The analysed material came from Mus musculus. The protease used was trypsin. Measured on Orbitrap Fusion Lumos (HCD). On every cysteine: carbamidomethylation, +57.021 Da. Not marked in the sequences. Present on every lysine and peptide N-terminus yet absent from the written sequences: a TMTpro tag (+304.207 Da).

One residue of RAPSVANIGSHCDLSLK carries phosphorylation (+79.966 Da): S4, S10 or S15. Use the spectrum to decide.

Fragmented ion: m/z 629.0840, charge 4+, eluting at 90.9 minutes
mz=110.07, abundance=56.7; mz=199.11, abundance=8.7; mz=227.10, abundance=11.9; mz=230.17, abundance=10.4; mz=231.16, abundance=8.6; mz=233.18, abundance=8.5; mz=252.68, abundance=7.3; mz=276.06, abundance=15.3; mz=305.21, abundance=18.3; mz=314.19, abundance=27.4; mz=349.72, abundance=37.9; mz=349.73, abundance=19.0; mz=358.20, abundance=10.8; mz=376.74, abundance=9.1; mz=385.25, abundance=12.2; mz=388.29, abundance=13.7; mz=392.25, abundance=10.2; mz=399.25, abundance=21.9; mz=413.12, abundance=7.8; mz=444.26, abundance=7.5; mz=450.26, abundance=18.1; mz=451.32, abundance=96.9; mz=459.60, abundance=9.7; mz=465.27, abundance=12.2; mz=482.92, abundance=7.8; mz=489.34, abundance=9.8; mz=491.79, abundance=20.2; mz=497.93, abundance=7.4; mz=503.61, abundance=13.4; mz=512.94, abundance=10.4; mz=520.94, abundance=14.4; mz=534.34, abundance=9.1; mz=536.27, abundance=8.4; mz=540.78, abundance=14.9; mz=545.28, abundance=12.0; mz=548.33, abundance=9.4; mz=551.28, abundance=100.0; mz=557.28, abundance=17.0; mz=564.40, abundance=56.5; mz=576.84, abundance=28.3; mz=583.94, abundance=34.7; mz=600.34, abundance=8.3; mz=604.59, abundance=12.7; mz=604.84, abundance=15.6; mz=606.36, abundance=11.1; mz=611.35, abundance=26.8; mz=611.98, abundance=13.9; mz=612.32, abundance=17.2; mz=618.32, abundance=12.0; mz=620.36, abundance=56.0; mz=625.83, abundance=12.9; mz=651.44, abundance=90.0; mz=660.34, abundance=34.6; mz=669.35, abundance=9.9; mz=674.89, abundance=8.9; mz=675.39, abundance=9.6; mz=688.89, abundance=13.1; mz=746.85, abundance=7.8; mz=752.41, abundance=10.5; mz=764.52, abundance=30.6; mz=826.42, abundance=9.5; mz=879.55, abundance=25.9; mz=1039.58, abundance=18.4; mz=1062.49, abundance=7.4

On the basis of b7++ at 540.78 and b9++ at 625.83, the site that fits is S4, not S10. What is seen for b13+++ at 583.94, y3 at 651.44 and y4 at 764.52 fits S4 and does not fit S15. S4 bears the modification, and the peptide is RAPS[+79.9663]VANIGSHCDLSLK.

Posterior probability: 99%
Fragment assignments: immonium H at 110.07 | b1++ at 231.16 | CD internal at 276.06 | intact tag at 305.21 | b4-H3PO4++ at 349.72 | b5-H3PO4++ at 399.25 | HCD internal at 413.12 | y1 at 451.32 | b7-H3PO4++ at 491.79 | b7++ at 540.78 | b8-H3PO4++ at 548.33 | y2 at 564.40 | b9-H3PO4++ at 576.84 | b13+++ at 583.94 | parent-H3PO4++++ at 604.59 | parent-H3PO4++++ isotope at 604.84 | b10-H3PO4++ at 620.36 | b9++ at 625.83 | y3 at 651.44 | b10-H2O++ at 660.34 | b10++ at 669.35 | b11-H3PO4++ at 688.89 | y4 at 764.52 | b13-H3PO4++ at 826.42 | y5 at 879.55 | y6 at 1039.58